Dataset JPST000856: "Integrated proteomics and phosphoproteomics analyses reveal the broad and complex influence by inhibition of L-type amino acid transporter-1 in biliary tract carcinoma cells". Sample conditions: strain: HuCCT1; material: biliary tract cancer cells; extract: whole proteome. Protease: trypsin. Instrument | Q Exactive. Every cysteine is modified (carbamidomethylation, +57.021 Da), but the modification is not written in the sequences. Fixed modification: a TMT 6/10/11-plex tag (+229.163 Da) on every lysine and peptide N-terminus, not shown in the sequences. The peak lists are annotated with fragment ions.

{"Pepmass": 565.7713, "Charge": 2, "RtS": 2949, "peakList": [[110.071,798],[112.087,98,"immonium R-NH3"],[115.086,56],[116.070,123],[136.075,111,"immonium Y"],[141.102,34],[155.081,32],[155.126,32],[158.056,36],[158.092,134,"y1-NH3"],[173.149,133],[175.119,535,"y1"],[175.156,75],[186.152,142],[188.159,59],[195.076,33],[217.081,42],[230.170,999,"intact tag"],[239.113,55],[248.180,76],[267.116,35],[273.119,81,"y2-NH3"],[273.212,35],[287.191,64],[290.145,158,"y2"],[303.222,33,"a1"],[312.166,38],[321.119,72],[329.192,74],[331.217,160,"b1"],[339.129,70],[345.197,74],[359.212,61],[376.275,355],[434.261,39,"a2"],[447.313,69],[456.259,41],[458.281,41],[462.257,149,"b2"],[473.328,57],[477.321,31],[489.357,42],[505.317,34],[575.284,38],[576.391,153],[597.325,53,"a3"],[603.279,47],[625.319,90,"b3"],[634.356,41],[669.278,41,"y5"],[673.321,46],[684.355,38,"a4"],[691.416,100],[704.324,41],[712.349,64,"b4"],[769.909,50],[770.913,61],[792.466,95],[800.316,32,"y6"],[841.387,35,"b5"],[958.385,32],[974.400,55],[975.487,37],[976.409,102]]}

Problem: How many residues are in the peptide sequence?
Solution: Peptide length = 7 residues.

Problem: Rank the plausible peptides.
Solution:
1. TMYSQ[+0.9840]DR 0.99

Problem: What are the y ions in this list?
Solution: y1, y2, y5 and y6.

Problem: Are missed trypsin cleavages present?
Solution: No site was missed.